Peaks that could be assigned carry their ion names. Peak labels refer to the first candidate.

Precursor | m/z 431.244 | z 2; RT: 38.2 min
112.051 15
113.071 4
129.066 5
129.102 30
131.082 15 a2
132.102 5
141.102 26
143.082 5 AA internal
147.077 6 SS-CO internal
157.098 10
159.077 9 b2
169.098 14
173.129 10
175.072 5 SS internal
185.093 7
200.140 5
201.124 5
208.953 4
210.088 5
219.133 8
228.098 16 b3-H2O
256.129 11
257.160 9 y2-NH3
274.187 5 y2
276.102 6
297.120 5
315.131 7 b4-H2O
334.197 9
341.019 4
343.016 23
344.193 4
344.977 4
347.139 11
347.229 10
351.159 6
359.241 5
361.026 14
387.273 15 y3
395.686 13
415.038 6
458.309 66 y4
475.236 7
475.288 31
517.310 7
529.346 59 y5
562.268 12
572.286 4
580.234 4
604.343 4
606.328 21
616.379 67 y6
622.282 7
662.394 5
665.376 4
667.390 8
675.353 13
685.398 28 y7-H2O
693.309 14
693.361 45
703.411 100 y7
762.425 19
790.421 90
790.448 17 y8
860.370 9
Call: ASSSAALRV (prob. 0.99)
Modified residues: none
Explained intensity: 42%
Bonds covered: 7 of 8
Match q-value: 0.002
Protein match: Obscurin (OBSCN, Q5VST9)
Protein's organism: Homo sapiens
Neutral mass: 860.473 Da
Probable co-eluting peptide: APSMGAKSL (2+), giving y1 132.10, b2 169.10, y2 219.13, b3 256.13, y3 347.23, y5 475.29, y6 606.33, y7 693.36

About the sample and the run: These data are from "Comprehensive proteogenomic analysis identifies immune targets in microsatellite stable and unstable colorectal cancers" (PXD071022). Source organism: Homo sapiens. Sample conditions: material: primary tumor tissue (colon); clinical group: gastrointestinal stromal tumor; extract: HLA class I peptides (W6/32 immunoprecipitation). The spectra come from peptides that were not subjected to protease digestion. Instrument | Orbitrap Ascend.